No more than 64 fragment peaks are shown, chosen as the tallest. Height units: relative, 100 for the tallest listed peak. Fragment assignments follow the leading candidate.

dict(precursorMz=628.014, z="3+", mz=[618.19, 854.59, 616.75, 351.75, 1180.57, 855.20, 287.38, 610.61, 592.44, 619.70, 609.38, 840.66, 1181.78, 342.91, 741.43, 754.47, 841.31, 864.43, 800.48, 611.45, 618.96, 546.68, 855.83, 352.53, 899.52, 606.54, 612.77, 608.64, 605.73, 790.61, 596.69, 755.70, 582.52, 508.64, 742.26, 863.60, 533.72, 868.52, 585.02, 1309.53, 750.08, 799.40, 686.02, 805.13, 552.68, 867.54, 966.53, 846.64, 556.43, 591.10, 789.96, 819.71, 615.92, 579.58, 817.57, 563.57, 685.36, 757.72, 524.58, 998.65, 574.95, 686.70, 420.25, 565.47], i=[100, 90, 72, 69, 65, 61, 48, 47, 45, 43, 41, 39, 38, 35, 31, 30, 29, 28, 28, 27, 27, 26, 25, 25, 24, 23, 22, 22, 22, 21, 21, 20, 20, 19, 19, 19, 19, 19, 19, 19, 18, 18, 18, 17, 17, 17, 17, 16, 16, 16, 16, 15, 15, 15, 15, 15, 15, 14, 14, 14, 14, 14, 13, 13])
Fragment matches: 287.38 (y4²⁺) | 351.75 (y5²⁺ +E) | 817.57 (y6 +D) | 508.64 (y8²⁺ +VV) | 686.02 (y11²⁺ +NQI) | 750.08 (y12²⁺ +Q) | 754.47 (b6) | 867.54 (b7 +I) | 966.53 (b8 +V) | 533.72 (b9²⁺ +V) | 1180.57 (b10 +D) | 591.10 (b10²⁺) | 1309.53 (b11 +E) | 789.96 (b13²⁺ +IR) | 854.59 (b14²⁺ +E) | 685.36 (y5-NH3) | 799.40 (y6-H2O) | 800.48 (y6-NH3) | 609.38 (b5-NH3)
Candidates, best first:
1. LNRQNQIVVDEIRER [99%]
Modified residues: none; Chemical formula: C78H136N28O26; Calculated monoisotopic mass: 1881.0181 Da; Share of listed intensity explained: 33%; Cleavages seen: 10 of 14; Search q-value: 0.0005; Species: Mus musculus; Order taken from the database: L1-R3, N5-Q6, I12-R13

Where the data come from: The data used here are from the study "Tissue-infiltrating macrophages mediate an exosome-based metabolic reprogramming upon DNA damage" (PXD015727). Source organism: Mus musculus. Conditions of this sample: run type: fraction series; material: bone marrow-derived macrophage conditioned medium; medium: serum-free medium; time: 24 hours culture; extract: SDS-PAGE gel slices, in-gel trypsin digest. The enzyme used for digestion was trypsin. Tandem mass spectra were obtained on LTQ Orbitrap. Low-resolution MS/MS; allow 0.5 m/z on fragment masses.